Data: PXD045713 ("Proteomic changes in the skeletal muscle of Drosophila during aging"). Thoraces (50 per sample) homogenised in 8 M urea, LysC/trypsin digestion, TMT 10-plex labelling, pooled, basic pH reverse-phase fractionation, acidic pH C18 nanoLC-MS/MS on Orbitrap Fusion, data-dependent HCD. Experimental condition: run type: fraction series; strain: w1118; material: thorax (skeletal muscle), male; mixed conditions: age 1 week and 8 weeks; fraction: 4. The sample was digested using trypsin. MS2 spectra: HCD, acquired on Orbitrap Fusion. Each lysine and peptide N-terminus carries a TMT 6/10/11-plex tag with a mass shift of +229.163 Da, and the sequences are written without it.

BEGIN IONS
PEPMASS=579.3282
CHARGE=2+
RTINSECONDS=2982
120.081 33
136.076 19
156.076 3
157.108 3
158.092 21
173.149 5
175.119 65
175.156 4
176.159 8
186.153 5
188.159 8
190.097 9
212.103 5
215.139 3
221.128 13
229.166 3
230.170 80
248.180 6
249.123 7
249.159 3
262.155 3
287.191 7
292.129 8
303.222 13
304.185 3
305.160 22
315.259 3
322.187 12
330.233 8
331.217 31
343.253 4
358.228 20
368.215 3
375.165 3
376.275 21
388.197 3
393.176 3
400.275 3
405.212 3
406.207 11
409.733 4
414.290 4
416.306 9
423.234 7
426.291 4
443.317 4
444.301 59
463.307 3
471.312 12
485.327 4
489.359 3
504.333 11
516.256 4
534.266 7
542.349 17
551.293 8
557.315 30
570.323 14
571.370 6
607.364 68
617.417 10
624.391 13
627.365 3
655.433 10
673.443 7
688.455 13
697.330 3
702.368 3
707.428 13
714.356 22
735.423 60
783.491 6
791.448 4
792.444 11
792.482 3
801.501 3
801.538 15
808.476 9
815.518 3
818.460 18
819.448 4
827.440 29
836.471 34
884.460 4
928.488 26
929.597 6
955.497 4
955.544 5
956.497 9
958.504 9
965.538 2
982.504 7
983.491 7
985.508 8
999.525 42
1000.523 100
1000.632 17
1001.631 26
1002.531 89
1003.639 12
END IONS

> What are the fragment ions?
175.119 = y1, 322.187 = y2, 423.234 = y3, 551.293 = y4, 714.356 = y5, 827.440 = y6, 331.217 = b1, 444.301 = b2, 607.364 = b3, 735.423 = b4, 836.471 = b5, 157.108 = y1-H2O, 158.092 = y1-NH3, 305.160 = y2-NH3, 406.207 = y3-NH3, 534.266 = y4-NH3, 697.330 = y5-NH3, 426.291 = b2-H2O, 818.460 = b5-H2O, 819.448 = b5-NH3, 303.222 = a1, 416.306 = a2, 707.428 = a4, 808.476 = a5, 570.323 = precursor-H2O++, 221.128 = internal-TF-CO, 249.123 = internal-TF, 292.129 = internal-YQ, 375.165 = internal-YQT-H2O, 393.176 = internal-YQT, 405.212 = internal-LYQ, 120.081 = F immonium, 136.076 = Y immonium, 230.170 = cleaved tag

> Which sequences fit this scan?
TLYQTFR
Estimated confidence: 99%

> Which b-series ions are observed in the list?
b1, b2, b3, b4 and b5.

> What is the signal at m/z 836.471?
That's b5 at m/z 836.471, in other words the first 5 residues (TLYQT), charge 1+.